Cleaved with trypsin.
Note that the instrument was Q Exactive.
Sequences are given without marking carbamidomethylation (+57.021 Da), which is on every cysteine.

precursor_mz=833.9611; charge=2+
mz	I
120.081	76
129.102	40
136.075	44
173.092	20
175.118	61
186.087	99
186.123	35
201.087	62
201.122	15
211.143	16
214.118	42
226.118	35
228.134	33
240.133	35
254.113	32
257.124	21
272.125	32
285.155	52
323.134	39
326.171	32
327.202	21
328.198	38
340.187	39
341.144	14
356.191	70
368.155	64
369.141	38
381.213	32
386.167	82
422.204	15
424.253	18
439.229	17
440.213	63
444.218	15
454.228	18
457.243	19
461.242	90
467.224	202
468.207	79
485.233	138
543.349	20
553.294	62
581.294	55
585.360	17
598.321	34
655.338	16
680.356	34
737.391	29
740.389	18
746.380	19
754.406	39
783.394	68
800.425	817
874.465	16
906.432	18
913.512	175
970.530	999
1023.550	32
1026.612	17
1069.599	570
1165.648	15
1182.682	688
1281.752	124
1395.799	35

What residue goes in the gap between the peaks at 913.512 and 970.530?
The step is 57.018; glycine (G) has residue mass 57.021 and matches it.

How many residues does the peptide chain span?
The peptide is 16 residues long.

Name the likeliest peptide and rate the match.
EAANVLVGIPLETGQR 99%

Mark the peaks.
175.118	y1 +R
461.242	y4 +TGQ
800.425	y7 +PLE
913.512	y8 +I
970.530	y9 +G
1069.599	y10 +V
1182.682	y11 +L
1281.752	y12 +V
1395.799	y13 +N
201.087	b2 +EA
272.125	b3 +A
386.167	b4 +N
485.233	b5 +V
598.321	b6 +L
754.406	b8 +VG
444.218	y4-NH3
783.394	y7-NH3
1165.648	y11-NH3
254.113	b3-H2O
368.155	b4-H2O
369.141	b4-NH3
467.224	b5-H2O
468.207	b5-NH3
581.294	b6-NH3
680.356	b7-NH3
737.391	b8-NH3
173.092	a2
457.243	a5
186.087	int(AN)
186.123	int(NV-CO)
211.143	int(IP)
214.118	int(NV)
257.124	int(AAN)
285.155	int(ANV)
327.202	int(NVL)
340.187	int(PLE)
356.191	int(AANV)

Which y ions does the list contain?
y1, y4, y7, y8, y9, y10, y11, y12 and y13.

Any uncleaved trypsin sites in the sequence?
No site was missed.

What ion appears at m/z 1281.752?
What appears at m/z 1281.752 is y12, namely the last 12 residues (VLVGIPLETGQR), charge 1+.

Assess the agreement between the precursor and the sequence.
Theory gives m/z 833.9598; the error is then +1.6 ppm.